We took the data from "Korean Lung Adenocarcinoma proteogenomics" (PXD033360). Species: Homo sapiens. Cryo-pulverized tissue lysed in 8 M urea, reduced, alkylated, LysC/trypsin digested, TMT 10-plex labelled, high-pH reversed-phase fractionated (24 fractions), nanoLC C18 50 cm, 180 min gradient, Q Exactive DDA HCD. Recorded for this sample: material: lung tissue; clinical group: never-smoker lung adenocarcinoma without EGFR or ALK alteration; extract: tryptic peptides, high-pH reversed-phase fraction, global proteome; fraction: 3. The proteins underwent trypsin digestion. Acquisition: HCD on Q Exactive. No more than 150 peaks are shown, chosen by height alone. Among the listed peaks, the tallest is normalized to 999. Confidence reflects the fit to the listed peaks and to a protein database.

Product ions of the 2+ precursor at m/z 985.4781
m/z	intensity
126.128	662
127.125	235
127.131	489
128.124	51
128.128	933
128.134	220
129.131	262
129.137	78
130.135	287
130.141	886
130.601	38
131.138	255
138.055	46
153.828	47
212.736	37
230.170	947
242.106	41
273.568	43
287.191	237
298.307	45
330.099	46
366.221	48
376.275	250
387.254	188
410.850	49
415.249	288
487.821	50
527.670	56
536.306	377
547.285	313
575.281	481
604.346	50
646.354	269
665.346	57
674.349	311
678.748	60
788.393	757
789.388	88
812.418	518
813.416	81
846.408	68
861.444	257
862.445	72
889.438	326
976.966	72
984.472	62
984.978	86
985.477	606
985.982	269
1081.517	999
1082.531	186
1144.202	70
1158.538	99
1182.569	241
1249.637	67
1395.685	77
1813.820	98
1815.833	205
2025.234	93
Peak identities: 376.275: y1 | 536.306: y2 | 665.346: y3 | 812.418: y4 | 1081.517: y7 | 1182.569: y8 | 1395.685: y10 | 287.191: b1 | 415.249: b2 | 575.281: b3 | 674.349: b4 | 788.393: b5 | 889.438: b6 | 1158.538: b9 | 387.254: a2 | 547.285: a3 | 646.354: a4 | 861.444: a6 | 976.966: p-17^2+ | 985.477: p^2+ | 230.170: cleaved tag | 126.128: reporter ion | 127.125: reporter ion | 127.131: reporter ion | 128.124: reporter ion | 128.128: reporter ion | 128.134: reporter ion | 129.131: reporter ion | 129.137: reporter ion | 130.135: reporter ion | 130.141: reporter ion | 131.138: reporter ion | 813.416: y4 13C | 862.445: a6 13C | 985.982: p^2+ 13C
Candidate peptides:
#1 [+229.1629]-GQC[+57.0215]VNTPGDFEC[+57.0215]K[+229.1629]: 0.99
Chemical formula: C77[13C]8H134N20[15N]2O27S2
Monoisotopic mass: 1968.9439 Da
Bond coverage: 10 of 12
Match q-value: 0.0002
Protein: Fibrillin-1 (FBN1, P35555)
Measured neutral mass: 1968.942 Da
Order not shown by the fragments: P7-D9